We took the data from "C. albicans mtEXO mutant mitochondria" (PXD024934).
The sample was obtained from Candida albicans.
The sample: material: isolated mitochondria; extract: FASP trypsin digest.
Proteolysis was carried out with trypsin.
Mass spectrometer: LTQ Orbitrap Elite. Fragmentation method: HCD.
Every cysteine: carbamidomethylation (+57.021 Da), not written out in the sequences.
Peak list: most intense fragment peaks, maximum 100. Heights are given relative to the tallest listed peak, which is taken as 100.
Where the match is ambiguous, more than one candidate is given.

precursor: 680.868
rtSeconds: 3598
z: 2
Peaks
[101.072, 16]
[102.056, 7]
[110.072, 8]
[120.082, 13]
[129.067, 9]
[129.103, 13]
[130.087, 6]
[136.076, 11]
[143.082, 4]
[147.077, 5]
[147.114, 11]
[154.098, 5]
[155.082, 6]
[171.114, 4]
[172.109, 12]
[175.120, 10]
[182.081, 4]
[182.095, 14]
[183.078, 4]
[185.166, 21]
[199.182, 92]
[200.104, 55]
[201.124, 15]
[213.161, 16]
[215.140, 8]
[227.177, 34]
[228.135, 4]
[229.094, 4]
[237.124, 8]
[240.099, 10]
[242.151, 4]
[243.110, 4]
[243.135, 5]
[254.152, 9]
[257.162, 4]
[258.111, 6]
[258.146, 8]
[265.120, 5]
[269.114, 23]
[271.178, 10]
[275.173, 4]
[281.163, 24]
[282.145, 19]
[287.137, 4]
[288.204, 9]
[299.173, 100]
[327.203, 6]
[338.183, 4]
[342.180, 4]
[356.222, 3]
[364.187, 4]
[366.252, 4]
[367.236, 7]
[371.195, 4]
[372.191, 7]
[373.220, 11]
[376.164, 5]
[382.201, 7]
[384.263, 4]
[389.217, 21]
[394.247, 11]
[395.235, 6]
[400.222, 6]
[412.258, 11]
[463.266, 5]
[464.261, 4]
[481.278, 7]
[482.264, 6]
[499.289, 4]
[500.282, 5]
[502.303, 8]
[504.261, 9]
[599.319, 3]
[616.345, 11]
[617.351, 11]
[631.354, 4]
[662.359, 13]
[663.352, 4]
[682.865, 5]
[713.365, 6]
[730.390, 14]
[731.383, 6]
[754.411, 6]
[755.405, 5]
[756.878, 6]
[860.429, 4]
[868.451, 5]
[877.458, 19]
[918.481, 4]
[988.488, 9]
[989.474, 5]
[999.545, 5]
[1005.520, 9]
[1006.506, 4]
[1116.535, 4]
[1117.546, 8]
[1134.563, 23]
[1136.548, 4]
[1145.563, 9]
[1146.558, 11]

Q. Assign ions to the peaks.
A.
147.11,y1
275.17,y2
389.22,y3
502.30,y4
616.35,y5
730.39,y6
877.46,y7
1005.52,y8
1134.56,y9
227.18,b2
356.22,b3
631.35,b5
129.10,y1-H2O
130.09,y1-NH3
257.16,y2-H2O
258.15,y2-NH3
372.19,y3-NH3
599.32,y5-NH3
713.37,y6-NH3
860.43,y7-NH3
988.49,y8-NH3
1117.55,y9-NH3
199.18,a2
342.18,int(NNL)
371.20,int(IEQ)
376.16,int(FNN)
101.07,immonium Q
102.06,immonium E
120.08,immonium F

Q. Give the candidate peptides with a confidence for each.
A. IIEQFNNLNQK
Assignment confidence: high

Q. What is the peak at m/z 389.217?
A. The peak at m/z 389.217 is y3: the last 3 residues (NQK), charge 1+.

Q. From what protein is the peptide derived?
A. F-actin-capping protein subunit alpha (CAP01, Q5A893), residues 235 to 245.

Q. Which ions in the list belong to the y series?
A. y1, y2, y3, y4, y5, y6, y7, y8 and y9.

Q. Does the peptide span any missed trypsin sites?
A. None present.